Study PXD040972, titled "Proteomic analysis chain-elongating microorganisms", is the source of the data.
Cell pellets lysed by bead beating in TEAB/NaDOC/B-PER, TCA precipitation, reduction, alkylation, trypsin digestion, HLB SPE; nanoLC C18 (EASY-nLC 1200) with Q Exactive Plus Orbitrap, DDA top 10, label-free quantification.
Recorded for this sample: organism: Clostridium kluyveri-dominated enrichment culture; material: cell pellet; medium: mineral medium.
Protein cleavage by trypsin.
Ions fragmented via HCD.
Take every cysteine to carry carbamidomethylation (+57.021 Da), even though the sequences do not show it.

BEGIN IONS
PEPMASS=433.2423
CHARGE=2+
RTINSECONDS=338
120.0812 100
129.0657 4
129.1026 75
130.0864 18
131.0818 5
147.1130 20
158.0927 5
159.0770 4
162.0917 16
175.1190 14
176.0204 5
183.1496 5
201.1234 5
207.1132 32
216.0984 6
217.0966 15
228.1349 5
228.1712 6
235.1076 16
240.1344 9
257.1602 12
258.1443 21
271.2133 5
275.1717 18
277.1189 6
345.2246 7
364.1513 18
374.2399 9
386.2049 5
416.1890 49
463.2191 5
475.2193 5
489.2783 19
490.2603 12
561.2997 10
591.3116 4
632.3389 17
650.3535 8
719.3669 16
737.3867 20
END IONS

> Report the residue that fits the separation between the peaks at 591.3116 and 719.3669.
Delta = 128.0553; match: glutamine (Q) (residue mass 128.0586).

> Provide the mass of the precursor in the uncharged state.
The neutral mass is 864.470 Da, from (m/z − 1.00728) × 2.

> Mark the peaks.
immonium F = 120.0812; y1-H2O+ = 129.1026; int(SF-CO) = 207.1132; y2-NH3+ = 258.1443; y1+ = 147.1130; y6+ = 737.3867; y2+ = 275.1717; y1-NH3+ = 130.0864; int(SFE) = 364.1513; y5-H2O+ = 632.3389; int(SF) = 235.1076; b6+ = 719.3669; int(SF-H2O) = 217.0966; y2-H2O+ = 257.1602; y3+ = 374.2399; y5+ = 650.3535; int(FE) = 277.1189; int(SFEV) = 463.2191; b4-NH3+ = 475.2193; int(VQ) = 228.1349; b5+ = 591.3116

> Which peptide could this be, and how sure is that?
KSFEVQK
Confidence in the match: near certain
Next best: n/a